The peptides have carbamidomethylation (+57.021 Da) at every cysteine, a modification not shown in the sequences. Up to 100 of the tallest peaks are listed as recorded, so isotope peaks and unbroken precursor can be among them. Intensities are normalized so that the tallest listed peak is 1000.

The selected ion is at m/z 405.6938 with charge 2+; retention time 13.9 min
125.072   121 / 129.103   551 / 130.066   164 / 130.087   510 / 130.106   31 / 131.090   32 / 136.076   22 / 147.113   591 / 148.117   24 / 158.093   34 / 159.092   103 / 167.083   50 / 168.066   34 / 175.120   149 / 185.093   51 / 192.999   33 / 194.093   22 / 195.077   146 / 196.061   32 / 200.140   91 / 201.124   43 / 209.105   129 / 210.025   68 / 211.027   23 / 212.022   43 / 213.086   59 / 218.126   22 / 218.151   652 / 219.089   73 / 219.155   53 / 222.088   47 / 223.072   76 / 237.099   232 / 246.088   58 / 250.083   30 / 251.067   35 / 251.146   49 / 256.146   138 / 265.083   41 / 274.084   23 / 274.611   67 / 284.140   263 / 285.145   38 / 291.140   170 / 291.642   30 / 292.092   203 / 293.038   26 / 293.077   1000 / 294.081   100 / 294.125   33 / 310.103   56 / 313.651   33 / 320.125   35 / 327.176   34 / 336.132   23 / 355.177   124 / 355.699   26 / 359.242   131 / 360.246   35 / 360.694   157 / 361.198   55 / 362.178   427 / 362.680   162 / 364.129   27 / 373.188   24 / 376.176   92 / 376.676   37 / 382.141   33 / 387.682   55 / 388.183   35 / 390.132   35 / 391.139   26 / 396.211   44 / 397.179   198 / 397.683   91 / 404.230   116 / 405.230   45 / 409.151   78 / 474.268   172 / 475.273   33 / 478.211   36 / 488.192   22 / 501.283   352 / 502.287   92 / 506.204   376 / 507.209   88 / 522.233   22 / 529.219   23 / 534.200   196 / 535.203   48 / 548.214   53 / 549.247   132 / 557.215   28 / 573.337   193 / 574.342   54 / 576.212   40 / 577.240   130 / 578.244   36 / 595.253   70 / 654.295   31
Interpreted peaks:
y1 147.113
y2 218.151
y4 501.283
y4 2+ 251.146
b2 195.077
b3 310.103
y1-H2O 129.103
y1-NH3 130.087
y2-H2O 200.140
y2-NH3 201.124
b3-H2O 292.092
b3-NH3 293.077
b4-NH3 390.132
b5-NH3 576.212
a2 167.083
parent-NH3 2+ 397.179
int. PWA 355.177
imm W 159.092
y1-H2O isotope 130.106
y1-NH3 isotope 131.090
y1 isotope 148.117
y2 isotope 219.155
b3-NH3 isotope 294.081
parent-NH3 2+ isotope 397.683
y4 isotope 502.287
Candidate sequences:
1. N(-nh3)PDPWAK (0.25)
2. other (0.75)
Precursor neutral mass: 809.373 Da

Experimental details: The sample material stems from Homo sapiens. Experimental condition: material: serum; clinical group: HLA-conferred type 1 diabetes risk; time: time of delivery. The peptides come from proteins digested with trypsin. Instrument = Q Exactive HF; fragmentation = HCD.